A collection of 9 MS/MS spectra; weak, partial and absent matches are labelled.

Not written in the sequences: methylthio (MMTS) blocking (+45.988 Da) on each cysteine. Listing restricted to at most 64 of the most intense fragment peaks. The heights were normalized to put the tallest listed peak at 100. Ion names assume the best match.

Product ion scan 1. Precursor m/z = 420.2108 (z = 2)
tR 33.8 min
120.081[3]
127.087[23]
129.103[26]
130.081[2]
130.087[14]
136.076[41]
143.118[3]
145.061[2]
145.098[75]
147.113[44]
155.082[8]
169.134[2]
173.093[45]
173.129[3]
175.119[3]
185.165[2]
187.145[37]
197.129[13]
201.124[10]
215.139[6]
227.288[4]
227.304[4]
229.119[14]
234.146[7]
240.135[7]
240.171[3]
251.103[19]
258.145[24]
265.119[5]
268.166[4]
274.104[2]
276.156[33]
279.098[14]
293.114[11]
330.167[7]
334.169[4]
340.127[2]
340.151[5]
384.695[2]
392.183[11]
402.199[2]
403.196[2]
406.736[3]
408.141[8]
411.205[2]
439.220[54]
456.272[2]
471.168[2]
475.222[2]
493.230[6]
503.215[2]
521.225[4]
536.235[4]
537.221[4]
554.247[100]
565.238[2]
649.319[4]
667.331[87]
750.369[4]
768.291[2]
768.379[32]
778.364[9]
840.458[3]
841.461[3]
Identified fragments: 147.113 = y1 | 276.156 = y2 | 439.220 = y3 | 554.247 = y4 | 667.331 = y5 | 334.169 = y5^2 | 768.379 = y6 | 384.695 = y6^2 | 173.093 = b2 | 129.103 = y1-H2O | 130.087 = y1-NH3 | 258.145 = y2-H2O | 536.235 = y4-H2O | 537.221 = y4-NH3 | 649.319 = y5-H2O | 750.369 = y6-H2O | 155.082 = b2-H2O | 268.166 = b3-H2O | 145.098 = a2 | 411.205 = prec-H2O^2 | 187.145 = int(TI-CO) | 197.129 = int(TI-H2O) | 201.124 = int(ID-CO) | 215.139 = int(TI) | 229.119 = int(ID) | 251.103 = int(DY-CO) | 265.119 = int(YE-CO) | 279.098 = int(DY) | 293.114 = int(YE) | 330.167 = int(TID) | 392.183 = int(IDY) | 408.141 = int(DYE) | 493.230 = int(TIDY) | 521.225 = int(IDYE) | 136.076 = imm. Y
Candidates:
1. ATIDYEK | near certain, 99%

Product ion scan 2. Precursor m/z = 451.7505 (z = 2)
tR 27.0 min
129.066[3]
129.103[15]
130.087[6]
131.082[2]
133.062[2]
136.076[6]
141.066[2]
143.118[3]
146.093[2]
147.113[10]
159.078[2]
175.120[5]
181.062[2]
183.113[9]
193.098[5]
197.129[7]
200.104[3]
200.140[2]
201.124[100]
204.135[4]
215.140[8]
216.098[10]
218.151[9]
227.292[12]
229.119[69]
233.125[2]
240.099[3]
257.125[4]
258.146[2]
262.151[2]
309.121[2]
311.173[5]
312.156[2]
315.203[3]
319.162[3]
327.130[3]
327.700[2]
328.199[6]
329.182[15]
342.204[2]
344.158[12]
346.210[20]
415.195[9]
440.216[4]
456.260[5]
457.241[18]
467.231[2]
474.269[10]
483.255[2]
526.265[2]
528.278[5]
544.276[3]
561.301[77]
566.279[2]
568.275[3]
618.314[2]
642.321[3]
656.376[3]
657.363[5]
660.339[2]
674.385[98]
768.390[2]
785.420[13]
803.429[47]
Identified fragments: 147.113 = y1 | 218.151 = y2 | 346.210 = y3 | 474.269 = y4 | 561.301 = y5 | 674.385 = y6 | 803.429 = y7 | 229.119 = b2 | 342.204 = b3 | 129.103 = y1-H2O | 130.087 = y1-NH3 | 200.140 = y2-H2O | 328.199 = y3-H2O | 329.182 = y3-NH3 | 456.260 = y4-H2O | 457.241 = y4-NH3 | 544.276 = y5-NH3 | 656.376 = y6-H2O | 657.363 = y6-NH3 | 785.420 = y7-H2O | 201.124 = a2 | 200.104 = int(QA) | 216.098 = int(SQ) | 257.125 = int(QQ) | 344.158 = int(SQQ) | 415.195 = int(SQQA)
Candidates:
1. VEISQQAK | near certain, 99%

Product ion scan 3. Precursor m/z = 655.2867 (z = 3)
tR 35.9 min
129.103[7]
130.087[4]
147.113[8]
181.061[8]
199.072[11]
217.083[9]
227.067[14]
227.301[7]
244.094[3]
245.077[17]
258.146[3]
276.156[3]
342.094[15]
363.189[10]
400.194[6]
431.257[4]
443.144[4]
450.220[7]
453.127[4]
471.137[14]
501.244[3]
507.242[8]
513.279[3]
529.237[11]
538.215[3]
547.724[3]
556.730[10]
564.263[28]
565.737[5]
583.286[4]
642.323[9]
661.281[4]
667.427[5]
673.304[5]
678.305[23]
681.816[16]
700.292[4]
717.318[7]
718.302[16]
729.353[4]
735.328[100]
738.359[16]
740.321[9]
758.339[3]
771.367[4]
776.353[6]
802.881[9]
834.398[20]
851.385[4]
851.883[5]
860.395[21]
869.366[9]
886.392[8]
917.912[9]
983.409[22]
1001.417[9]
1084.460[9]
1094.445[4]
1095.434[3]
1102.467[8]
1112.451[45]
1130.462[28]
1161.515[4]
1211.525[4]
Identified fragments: 147.113 = y1 | 276.156 = y2 | 363.189 = y3 | 450.220 = y4 | 507.242 = y5 | 564.263 = y6 | 678.305 = y7 | 735.328 = y8 | 834.398 = y9 | 681.816 = y13^2 | 738.359 = y14^2 | 802.881 = y15^2 | 860.395 = y16^2 | 917.912 = y17^2 | 245.077 = b2 | 758.339 = b6 | 1001.417 = b8 | 1130.462 = b9 | 565.737 = b9^2 | 129.103 = y1-H2O | 130.087 = y1-NH3 | 258.146 = y2-H2O | 661.281 = y7-NH3 | 717.318 = y8-H2O | 718.302 = y8-NH3 | 673.304 = y13-NH3^2 | 729.353 = y14-H2O^2 | 851.385 = y16-H2O^2 | 851.883 = y16-NH3^2 | 227.067 = b2-H2O | 342.094 = b3-H2O | 471.137 = b4-H2O | 740.321 = b6-H2O | 869.366 = b7-H2O | 983.409 = b8-H2O | 1112.451 = b9-H2O | 556.730 = b9-H2O^2 | 1211.525 = b10-H2O | 217.083 = a2 | 1102.467 = a9 | 244.094 = int(EN) | 400.194 = int(REN) | 513.279 = int(IREN) | 529.237 = int(RENE)
Candidates:
1. EDDEIRENEVGNGGSSEK | near certain, 99%

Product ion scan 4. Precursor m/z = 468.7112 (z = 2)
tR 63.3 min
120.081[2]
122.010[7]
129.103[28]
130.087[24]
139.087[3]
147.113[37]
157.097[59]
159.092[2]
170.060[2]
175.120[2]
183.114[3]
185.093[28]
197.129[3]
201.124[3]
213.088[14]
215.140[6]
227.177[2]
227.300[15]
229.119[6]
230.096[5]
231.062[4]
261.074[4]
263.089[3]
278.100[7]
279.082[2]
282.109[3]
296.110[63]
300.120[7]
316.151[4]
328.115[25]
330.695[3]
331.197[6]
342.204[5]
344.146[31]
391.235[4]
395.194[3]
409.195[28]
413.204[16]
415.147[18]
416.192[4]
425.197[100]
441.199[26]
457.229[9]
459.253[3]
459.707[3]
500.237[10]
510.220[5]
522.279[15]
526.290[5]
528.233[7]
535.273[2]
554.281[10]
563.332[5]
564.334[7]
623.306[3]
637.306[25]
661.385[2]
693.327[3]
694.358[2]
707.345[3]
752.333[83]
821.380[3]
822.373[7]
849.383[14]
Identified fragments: 147.113 = y1 | 296.110 = y2 | 409.195 = y3 | 522.279 = y4 | 637.306 = y5 | 752.333 = y6 | 849.383 = y7 | 425.197 = y7^2 | 185.093 = b2 | 300.120 = b3 | 415.147 = b4 | 528.233 = b5 | 129.103 = y1-H2O | 130.087 = y1-NH3 | 278.100 = y2-H2O | 279.082 = y2-NH3 | 416.192 = y7-H2O^2 | 282.109 = b3-H2O | 510.220 = b5-H2O | 623.306 = b6-H2O | 157.097 = a2 | 500.237 = a5 | 459.707 = prec-H2O^2 | 201.124 = int(DI-CO) | 213.088 = int(PD) | 227.177 = int(II) | 229.119 = int(DI) | 231.062 = int(DD) | 263.089 = int(IC) | 328.115 = int(PDD) | 342.204 = int(DII) | 344.146 = int(DDI) | 441.199 = int(PDDI) | 457.229 = int(DDII) | 554.281 = int(PDDII)
Candidates:
1. SPDDIICK | near certain, 99%

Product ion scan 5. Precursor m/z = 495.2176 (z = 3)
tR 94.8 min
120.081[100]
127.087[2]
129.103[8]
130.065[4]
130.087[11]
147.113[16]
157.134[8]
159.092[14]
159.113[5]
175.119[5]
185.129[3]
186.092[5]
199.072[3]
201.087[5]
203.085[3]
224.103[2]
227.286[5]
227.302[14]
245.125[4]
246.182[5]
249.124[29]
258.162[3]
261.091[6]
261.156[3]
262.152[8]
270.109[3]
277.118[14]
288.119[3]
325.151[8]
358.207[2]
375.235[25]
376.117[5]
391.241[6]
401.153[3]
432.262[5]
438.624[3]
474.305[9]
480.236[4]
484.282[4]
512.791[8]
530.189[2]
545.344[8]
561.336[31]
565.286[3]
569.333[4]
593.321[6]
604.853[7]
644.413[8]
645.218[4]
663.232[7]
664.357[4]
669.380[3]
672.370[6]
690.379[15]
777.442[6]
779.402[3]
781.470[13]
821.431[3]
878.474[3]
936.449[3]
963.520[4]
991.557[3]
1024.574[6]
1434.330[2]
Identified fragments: 175.119 = y1 | 262.152 = y2 | 375.235 = y3 | 474.305 = y4 | 561.336 = y5 | 690.379 = y6 | 936.449 = y8 | 288.119 = b3 | 663.232 = b6 | 245.125 = y2-NH3 | 358.207 = y3-NH3 | 672.370 = y6-H2O | 199.072 = b2-H2O | 270.109 = b3-H2O | 401.153 = b4-H2O | 530.189 = b5-H2O | 645.218 = b6-H2O | 376.117 = int(MED)
Candidates:
1. ESAMEDMESVLSR | near certain, 99%

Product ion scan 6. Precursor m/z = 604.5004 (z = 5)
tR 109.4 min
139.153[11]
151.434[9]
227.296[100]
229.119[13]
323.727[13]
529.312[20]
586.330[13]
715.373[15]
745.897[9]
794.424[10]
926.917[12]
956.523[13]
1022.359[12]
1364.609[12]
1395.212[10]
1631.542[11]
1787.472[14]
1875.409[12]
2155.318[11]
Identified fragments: 529.312 = y5 | 586.330 = y6 | 715.373 = y7 | 956.523 = y9 | 229.119 = b2
Candidates:
1. IDMGCHIDGFIALVGHTHVLQEGPLSGR | toss-up, 60%

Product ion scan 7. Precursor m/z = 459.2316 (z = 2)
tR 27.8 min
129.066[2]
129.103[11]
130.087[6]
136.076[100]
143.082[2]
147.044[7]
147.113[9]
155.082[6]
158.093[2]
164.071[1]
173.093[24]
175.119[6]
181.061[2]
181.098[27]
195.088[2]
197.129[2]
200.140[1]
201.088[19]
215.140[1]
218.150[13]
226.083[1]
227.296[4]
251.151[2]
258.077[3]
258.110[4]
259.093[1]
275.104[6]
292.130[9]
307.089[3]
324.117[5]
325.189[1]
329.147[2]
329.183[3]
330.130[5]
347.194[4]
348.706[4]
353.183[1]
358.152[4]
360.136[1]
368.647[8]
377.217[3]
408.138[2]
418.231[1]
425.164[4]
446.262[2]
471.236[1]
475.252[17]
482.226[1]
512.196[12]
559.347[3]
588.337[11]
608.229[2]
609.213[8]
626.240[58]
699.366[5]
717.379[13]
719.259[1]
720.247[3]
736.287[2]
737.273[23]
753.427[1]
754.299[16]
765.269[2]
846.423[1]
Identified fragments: 147.113 = y1 | 218.150 = y2 | 347.194 = y3 | 418.231 = y4 | 475.252 = y5 | 588.337 = y6 | 717.379 = y7 | 846.423 = y8 | 201.088 = b2 | 330.130 = b3 | 129.103 = y1-H2O | 130.087 = y1-NH3 | 200.140 = y2-H2O | 329.183 = y3-H2O | 699.366 = y7-H2O | 482.226 = b5-H2O | 173.093 = a2 | 258.110 = int(GAE) | 329.147 = int(GAEA)
Candidates:
1. AEEIGAEAK | near certain, 99%

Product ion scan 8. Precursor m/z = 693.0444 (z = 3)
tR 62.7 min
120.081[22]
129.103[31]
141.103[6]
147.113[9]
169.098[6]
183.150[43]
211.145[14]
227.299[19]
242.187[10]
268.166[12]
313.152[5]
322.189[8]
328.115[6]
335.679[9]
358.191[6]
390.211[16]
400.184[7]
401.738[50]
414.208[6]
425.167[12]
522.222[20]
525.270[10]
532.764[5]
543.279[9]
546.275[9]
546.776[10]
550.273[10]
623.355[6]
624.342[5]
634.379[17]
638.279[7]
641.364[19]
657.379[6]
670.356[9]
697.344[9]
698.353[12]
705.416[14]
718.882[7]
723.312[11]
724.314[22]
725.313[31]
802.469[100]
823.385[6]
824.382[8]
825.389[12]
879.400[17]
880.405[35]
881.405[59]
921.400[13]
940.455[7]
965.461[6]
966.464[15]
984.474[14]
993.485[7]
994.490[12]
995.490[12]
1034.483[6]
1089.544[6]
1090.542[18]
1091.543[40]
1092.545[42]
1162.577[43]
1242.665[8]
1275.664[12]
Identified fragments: 147.113 = y1 | 634.379 = y6 | 705.416 = y7 | 802.469 = y8 | 401.738 = y8^2 | 1242.665 = y12 | 670.356 = y13^2 | 718.882 = y14^2 | 242.187 = b2 | 641.364 = b6 | 1162.577 = b11 | 1275.664 = b12 | 129.103 = y1-H2O | 623.355 = b6-H2O | 624.342 = b6-NH3 | 313.152 = int(PSQ) | 328.115 = int(PDD) | 400.184 = int(PSQS) | 425.167 = int(PPDD) | 522.222 = int(PPPDD) | 543.279 = int(PASSSL)
Candidates:
1. KLPSQSPPPDDIPASSSLIK | very likely, 90%

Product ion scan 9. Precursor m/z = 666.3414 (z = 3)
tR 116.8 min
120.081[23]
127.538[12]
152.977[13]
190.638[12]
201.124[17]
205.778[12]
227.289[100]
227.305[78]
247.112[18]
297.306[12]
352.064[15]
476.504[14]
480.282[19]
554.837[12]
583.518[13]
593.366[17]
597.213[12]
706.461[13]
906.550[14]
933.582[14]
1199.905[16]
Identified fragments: 480.282 = y4 | 593.366 = y5 | 706.461 = y6 | 933.582 = y8 | 352.064 = b3 | 120.081 = imm. F
Candidates:
1. CSDLTELQQVQILFVSK | very likely, 90%

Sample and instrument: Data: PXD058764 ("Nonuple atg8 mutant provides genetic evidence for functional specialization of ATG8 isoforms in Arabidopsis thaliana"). Sample species: Arabidopsis thaliana. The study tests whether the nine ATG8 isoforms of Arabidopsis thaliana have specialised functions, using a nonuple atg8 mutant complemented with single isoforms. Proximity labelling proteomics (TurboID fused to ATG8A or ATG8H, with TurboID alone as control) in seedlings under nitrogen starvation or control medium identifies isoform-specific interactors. Recorded for this sample: strain: Col-0; material: seedlings, 7-day-old; extract: streptavidin pull-down of biotinylated proteins, on-bead trypsin digest. For digestion, trypsin was used. Instrument used: Orbitrap Exploris 480. Fragmentation used: HCD.